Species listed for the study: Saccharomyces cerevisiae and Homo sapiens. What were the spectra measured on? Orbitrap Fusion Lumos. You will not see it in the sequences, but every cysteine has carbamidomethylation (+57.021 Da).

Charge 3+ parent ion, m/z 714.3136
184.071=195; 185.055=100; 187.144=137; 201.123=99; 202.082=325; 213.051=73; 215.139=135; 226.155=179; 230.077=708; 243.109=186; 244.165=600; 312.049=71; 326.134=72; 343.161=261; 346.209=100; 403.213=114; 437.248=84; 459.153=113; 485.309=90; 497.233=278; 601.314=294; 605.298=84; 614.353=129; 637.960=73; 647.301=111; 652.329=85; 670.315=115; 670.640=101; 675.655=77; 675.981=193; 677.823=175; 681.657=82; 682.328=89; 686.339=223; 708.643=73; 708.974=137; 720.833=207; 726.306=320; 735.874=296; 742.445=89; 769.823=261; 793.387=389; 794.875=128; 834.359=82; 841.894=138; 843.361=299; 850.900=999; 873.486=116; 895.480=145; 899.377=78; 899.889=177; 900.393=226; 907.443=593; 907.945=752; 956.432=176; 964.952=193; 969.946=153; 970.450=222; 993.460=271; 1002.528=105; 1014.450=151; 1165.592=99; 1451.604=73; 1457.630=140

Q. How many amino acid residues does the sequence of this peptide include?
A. Peptide length = 17 residues.

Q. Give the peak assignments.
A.
mz,ion
244.165,y2
485.309,y4
614.353,y5
742.445,y6
873.486,y7
437.248,y7(2+)
1002.528,y8
1165.592,y9
899.889,y14(2+)
956.432,y15(2+)
637.960,y15(3+)
230.077,b2
343.161,b3
226.155,y2-H2O
686.339,y11-H3PO4(2+)
735.874,y12-H3PO4(2+)
793.387,y13-H3PO4(2+)
850.900,y14-H3PO4(2+)
907.443,y15-H3PO4(2+)
964.952,y16-H3PO4(2+)
213.051,b2-NH3
326.134,b3-NH3
900.393,b15-H3PO4(2+)
202.082,a2
681.657,precursor-H3PO4(3+)
708.643,precursor-NH3(3+)
708.974,precursor-NH3(3+)+i
907.945,y15-H3PO4(2+)+i

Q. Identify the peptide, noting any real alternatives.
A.
  NDLDDVS[+79.9663]HYEMKEIQPK	almost certain